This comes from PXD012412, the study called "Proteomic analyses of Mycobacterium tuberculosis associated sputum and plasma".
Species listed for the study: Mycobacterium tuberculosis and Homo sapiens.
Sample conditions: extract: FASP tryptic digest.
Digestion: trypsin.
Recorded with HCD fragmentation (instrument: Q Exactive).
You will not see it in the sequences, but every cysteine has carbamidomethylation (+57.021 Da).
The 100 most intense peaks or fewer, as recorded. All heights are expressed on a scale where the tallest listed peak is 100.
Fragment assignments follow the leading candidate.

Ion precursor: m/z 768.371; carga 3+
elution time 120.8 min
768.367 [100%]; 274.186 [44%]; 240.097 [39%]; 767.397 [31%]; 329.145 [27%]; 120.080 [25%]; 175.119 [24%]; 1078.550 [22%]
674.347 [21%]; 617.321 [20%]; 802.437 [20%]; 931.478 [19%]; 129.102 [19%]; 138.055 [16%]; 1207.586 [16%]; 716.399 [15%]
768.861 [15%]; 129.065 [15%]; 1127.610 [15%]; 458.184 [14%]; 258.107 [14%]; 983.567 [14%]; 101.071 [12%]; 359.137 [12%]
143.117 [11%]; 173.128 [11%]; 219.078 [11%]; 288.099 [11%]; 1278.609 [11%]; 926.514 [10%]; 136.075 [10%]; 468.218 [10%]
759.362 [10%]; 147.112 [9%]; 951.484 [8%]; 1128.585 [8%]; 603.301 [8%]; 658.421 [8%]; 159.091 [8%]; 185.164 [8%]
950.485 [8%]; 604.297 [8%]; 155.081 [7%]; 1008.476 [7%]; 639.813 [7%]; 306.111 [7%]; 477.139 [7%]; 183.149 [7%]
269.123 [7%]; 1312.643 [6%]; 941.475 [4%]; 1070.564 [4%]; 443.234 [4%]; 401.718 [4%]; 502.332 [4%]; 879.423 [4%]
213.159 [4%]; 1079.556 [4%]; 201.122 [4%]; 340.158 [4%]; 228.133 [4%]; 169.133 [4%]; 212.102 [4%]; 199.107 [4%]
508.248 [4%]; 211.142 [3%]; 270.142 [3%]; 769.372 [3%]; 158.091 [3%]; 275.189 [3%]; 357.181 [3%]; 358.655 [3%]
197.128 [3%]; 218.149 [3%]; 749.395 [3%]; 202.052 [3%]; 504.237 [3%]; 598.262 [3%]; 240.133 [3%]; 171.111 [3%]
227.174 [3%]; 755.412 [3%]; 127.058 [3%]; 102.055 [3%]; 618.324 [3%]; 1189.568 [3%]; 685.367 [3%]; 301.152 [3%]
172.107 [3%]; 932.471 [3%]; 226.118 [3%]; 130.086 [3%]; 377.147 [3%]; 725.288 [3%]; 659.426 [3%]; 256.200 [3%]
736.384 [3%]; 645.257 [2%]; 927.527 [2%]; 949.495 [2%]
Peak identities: 101.071 = imm(Q); 120.080 = imm(F); 155.081 = b2-CH4SO; 158.091 = y1-NH3; 175.119 = y1; 219.078 = b2; 226.118 = int APG; 269.123 = int PGN; 274.186 = y2; 275.189 = y2 M+1; 288.099 = b3-H2O; 306.111 = b3; 340.158 = int APGN; 359.137 = b4-H2O; 377.147 = b4; 468.218 = int PGNAQ; 504.237 = y4; 617.321 = y5; 618.324 = y5 M+1; 645.257 = b7; 716.399 = y6; 768.367 = p+++; 926.514 = y8; 983.567 = y9; 1070.564 = y10; 1127.610 = y11
Proposed sequence: AM[Oxidation]SAPGNAQFGQGSGPIVLDDVR
Estimated probability: 0.99
Alternatives: none found
Molecular formula: C97H155N29O34S | Monoisotopic mass: 2302.1012 Da | Matched intensity: 39% | Bonds covered: 13 of 22 | Observed mass: 2302.091 Da